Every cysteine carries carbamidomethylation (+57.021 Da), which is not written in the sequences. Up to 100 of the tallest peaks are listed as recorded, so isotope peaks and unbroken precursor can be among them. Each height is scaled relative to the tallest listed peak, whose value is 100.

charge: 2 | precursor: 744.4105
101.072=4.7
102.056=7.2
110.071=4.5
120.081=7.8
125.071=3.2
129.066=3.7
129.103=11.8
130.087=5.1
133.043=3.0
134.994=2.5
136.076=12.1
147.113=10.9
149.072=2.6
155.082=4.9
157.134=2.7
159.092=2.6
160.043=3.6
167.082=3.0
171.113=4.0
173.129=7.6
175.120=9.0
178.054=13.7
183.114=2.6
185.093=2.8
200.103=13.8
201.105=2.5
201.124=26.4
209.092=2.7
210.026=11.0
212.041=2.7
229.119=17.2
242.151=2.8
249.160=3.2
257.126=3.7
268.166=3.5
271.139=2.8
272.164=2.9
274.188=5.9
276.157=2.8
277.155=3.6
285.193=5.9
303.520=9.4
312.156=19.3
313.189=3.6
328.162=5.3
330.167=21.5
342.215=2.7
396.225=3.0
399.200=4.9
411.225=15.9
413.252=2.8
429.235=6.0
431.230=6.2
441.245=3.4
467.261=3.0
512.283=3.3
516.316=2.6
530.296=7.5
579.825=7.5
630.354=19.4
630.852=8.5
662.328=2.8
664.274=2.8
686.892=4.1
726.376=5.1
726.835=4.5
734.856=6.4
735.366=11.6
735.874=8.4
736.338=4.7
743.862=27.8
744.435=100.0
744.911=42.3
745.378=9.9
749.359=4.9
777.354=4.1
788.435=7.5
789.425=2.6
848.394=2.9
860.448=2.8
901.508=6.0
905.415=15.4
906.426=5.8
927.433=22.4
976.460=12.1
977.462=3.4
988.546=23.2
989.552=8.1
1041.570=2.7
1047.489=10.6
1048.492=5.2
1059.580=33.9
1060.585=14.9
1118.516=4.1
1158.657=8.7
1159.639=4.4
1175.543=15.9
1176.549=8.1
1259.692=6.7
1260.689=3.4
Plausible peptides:
- DITVATLNDRLEK (secure)
Modified residues: none | Chemical formula: C63H110N18O23 | Calculated monoisotopic mass: 1486.7991 Da | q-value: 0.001 | Protein match: Phage shock protein A (PspA) family protein (DFP98_12337, A0A3D9IRP1) | Residues: 9-21 | Precursor neutral mass: 1486.806 Da | Order not shown by the fragments: T6-L11
Fragment ions: 1059.580 -> y9, 201.124 -> a2, 988.546 -> y8, 330.167 -> b3, 630.354 -> y11++, 312.156 -> b3-H2O, 229.119 -> b2, 411.225 -> b4-H2O, 1060.585 -> y9 iso1, 129.103 -> y1-H2O, 147.113 -> y1, 1158.657 -> y10, 630.852 -> y11++ iso1, 989.552 -> y8 iso1, 579.825 -> y10++, 530.296 -> y9++, 102.056 -> Imm-E, 1259.692 -> y11, 429.235 -> b4, 130.087 -> y1-NH3, 686.892 -> y12++, 1260.689 -> y11 iso1, 276.157 -> y2, 1041.570 -> y9-H2O

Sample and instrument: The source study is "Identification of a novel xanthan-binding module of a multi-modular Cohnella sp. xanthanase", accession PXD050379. Sample origin: Cohnella sp. Sample details: strain: 56 VKM B-36720; genome: JAZDQE000000000; material: culture supernatant (secretome); extract: in-gel tryptic digest. Proteolytic enzyme: trypsin. Fragmentation was carried out by HCD, with Q Exactive HF as the instrument.